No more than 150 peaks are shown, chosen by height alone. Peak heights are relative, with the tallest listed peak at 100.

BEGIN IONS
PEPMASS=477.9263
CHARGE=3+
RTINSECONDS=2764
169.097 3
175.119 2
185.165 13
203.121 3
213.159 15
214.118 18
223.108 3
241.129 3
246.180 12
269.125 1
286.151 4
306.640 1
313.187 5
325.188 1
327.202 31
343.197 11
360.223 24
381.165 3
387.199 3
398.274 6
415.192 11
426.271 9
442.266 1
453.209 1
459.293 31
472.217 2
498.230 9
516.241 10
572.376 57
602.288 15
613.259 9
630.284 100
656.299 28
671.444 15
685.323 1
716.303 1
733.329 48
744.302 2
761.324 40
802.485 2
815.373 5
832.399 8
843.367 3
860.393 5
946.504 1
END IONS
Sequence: REETNMVIVNVK
Probability correct: 0.99
Other candidates: -
Chemical formula: C60H106N18O20S; Calculated mass: 1430.7551 Da; Precursor mass error: +1.3 ppm; Matched intensity: 90%; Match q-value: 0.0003; Protein: Alpha-2-macroglobulin (LOC106580937, A0ABM3DLD8); Precursor neutral mass: 1430.757 Da; Order not shown by the fragments: R1-E2, V11-K12
Interpreted peaks: [(185.165, "VI-CO internal"), (213.159, "VI internal"), (214.118, "VN internal"), (246.180, "y2"), (269.125, "b2-NH3"), (286.151, "b2"), (306.640, "b5-H2O 2+"), (313.187, "VNV internal"), (327.202, "IVN internal"), (343.197, "y3-NH3"), (360.223, "y3"), (381.165, "b6 2+"), (387.199, "a3"), (415.192, "b3"), (426.271, "VIVN internal"), (442.266, "y4-NH3"), (459.293, "y4"), (498.230, "b4-H2O"), (516.241, "b4"), (572.376, "y5"), (602.288, "a5"), (613.259, "b5-NH3"), (630.284, "b5"), (671.444, "y6"), (733.329, "a6"), (744.302, "b6-NH3"), (761.324, "b6"), (802.485, "y7"), (832.399, "a7"), (843.367, "b7-NH3"), (860.393, "b7")]

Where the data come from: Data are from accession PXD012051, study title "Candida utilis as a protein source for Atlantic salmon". Taxonomy: Salmo salar. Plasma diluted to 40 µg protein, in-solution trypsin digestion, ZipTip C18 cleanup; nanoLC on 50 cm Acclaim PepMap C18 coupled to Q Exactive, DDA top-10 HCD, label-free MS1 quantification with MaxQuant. Sample details: material: blood plasma. Proteolysis: trypsin. The mass spectrometer used for acquisition was Q Exactive.